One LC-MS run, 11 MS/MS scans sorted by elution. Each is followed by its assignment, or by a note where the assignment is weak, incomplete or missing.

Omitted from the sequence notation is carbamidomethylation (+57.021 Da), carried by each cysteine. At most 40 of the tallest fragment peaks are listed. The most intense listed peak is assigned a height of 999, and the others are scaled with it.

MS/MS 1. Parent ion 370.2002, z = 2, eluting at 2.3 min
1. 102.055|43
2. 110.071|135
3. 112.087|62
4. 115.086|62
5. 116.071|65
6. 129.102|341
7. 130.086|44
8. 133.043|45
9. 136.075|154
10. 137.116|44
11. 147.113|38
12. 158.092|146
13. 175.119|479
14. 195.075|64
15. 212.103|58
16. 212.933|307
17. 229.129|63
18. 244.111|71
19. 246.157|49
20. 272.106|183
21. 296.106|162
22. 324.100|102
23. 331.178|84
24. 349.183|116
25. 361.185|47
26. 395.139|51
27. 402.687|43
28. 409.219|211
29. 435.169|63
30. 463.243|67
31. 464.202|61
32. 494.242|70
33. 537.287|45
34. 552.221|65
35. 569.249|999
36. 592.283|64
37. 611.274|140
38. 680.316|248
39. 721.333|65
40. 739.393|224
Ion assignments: none made
Peptide call: unknown

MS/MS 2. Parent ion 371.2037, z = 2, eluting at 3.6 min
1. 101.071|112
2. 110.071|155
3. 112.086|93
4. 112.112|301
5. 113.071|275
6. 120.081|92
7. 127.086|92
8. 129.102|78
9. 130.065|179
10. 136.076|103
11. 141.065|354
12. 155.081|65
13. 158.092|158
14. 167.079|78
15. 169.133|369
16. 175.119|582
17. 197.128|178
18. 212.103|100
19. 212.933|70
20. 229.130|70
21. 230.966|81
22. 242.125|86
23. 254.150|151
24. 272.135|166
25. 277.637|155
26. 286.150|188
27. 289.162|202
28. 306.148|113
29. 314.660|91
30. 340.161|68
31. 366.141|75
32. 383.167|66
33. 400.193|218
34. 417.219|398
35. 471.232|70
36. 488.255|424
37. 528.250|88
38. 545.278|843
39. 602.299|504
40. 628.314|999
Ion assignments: none made
Peptide call: unassigned

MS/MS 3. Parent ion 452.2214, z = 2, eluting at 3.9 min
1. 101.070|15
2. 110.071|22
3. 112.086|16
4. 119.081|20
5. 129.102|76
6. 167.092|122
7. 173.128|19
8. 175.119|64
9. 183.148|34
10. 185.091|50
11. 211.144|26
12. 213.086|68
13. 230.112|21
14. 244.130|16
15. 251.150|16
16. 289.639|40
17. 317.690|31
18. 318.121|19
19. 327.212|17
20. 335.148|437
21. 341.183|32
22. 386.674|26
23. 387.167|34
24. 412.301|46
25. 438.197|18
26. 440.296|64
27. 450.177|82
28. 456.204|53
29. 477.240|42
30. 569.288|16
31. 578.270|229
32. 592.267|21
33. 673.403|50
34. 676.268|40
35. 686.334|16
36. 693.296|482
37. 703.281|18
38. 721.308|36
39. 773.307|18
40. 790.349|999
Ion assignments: none made
Peptide call: unidentified

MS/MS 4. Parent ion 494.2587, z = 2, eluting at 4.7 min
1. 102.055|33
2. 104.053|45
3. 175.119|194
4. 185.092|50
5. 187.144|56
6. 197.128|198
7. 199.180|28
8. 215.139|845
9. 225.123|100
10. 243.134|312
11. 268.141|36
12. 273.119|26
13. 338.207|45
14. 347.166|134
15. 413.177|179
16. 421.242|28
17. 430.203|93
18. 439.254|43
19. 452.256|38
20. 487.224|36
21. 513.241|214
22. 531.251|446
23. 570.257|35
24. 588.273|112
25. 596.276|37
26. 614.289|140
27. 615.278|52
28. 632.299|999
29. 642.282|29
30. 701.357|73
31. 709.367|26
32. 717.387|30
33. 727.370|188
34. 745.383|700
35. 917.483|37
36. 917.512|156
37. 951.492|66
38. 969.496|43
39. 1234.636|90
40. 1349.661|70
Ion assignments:
mz,ion
175.119,y(1) +R
632.299,y(5)
745.383,y(6) +L
243.134,b(2) +EL
614.289,y(5)-H2O
615.278,y(5)-NH3
727.370,y(6)-H2O
225.123,b(2)-H2O
338.207,b(3)-H2O
102.055,a(1)
215.139,a(2)
Peptide call: ELLEQEAR (confidence 0.65)

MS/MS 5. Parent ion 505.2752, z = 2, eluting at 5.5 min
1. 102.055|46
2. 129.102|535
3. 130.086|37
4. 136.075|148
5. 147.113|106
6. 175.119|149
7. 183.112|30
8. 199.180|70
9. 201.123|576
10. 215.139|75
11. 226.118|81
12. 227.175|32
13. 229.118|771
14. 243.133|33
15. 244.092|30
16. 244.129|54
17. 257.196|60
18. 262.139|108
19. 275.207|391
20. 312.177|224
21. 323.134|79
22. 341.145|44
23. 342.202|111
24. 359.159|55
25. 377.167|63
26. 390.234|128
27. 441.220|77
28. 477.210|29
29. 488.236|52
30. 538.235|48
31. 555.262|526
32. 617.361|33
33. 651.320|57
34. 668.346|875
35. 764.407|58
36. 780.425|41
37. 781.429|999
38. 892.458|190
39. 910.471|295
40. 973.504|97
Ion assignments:
mz,ion
175.119,y(1) +R
312.177,y(2) +H
441.220,y(3) +E
555.262,y(4) +N
668.346,y(5) +L
781.429,y(6) +I
910.471,y(7) +E
229.118,b(2) +VE
342.202,b(3) +I
538.235,y(4)-NH3
651.320,y(5)-NH3
764.407,y(6)-NH3
892.458,y(7)-H2O
201.123,a(2)
199.180,int(IL-CO)
215.139,int(EI-CO)
227.175,int(IL)
243.133,int(EI)
244.092,int(NE)
102.055,imm E
Peptide call: VEILNEHR (confidence 0.99)

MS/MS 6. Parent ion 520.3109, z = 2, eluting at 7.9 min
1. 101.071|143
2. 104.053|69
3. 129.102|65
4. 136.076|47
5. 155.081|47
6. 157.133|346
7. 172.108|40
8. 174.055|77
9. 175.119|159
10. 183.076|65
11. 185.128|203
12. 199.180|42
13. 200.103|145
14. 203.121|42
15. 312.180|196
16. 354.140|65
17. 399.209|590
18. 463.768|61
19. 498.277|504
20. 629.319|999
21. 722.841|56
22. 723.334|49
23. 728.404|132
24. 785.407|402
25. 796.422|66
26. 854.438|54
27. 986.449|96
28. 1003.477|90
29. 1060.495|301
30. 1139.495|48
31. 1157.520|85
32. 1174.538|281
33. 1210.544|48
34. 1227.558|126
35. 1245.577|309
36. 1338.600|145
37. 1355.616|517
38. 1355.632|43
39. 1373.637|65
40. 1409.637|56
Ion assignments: none made
Peptide call: unidentified

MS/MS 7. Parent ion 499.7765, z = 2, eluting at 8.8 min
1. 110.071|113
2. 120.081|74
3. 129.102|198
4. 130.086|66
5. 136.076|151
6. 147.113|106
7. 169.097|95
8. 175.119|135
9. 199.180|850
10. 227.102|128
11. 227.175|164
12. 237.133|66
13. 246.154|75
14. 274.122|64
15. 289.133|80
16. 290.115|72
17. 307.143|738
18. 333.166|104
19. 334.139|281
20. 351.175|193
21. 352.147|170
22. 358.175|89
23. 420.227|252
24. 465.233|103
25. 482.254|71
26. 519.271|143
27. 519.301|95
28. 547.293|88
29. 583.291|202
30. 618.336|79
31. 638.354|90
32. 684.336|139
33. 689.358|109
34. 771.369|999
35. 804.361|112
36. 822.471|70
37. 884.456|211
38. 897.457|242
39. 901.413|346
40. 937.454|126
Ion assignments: none made
Peptide call: none found

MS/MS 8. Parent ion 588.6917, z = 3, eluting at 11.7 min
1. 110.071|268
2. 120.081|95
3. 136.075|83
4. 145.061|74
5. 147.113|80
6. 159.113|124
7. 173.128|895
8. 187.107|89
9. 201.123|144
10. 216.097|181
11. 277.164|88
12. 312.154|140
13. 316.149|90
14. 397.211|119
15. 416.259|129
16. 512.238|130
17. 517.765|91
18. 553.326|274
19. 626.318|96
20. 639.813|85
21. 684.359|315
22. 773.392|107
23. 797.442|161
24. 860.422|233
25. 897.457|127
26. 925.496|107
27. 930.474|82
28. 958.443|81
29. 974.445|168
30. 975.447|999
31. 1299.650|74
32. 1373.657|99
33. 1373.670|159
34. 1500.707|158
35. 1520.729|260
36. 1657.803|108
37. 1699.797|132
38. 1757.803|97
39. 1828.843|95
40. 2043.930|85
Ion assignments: none made
Peptide call: unknown

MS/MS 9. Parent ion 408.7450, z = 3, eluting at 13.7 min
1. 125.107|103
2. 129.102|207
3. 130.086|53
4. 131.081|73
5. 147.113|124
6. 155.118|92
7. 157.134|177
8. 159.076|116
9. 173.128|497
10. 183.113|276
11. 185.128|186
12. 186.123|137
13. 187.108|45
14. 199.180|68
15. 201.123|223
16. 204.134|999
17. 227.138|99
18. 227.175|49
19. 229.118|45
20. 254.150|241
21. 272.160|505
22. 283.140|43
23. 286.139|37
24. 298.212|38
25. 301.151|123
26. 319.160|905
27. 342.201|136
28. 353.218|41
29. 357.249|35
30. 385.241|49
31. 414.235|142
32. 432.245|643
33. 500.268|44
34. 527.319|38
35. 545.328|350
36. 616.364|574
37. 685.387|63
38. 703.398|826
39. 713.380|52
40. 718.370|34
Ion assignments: none made
Peptide call: no confident match

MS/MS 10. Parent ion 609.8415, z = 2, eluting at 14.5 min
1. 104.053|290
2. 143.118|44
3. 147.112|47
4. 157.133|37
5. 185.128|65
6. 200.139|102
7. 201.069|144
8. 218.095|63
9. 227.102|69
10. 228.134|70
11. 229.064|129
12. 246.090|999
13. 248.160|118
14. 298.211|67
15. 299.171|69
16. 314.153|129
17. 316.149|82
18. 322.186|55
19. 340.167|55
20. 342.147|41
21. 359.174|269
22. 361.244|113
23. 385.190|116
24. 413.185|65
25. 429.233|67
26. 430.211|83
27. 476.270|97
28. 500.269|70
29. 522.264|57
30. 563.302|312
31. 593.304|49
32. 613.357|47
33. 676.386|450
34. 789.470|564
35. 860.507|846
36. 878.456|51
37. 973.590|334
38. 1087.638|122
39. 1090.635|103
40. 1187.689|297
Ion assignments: none made
Peptide call: no peptide assigned

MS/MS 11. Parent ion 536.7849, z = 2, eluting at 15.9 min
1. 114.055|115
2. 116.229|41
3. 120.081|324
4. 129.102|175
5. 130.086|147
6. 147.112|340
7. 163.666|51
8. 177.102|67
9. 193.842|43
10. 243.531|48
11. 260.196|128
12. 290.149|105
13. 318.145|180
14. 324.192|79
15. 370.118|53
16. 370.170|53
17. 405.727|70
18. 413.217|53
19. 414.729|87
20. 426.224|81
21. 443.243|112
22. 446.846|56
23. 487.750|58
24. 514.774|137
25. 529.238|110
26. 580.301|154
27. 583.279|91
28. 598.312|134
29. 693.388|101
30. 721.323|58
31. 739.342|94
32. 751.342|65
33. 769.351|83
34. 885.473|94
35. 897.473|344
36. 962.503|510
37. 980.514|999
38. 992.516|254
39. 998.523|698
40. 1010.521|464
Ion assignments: none made
Peptide call: none found

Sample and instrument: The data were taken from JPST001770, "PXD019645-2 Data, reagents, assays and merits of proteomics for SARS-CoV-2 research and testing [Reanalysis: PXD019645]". Cleaved with trypsin. The experiment used Orbitrap Fusion Lumos as its mass spectrometer.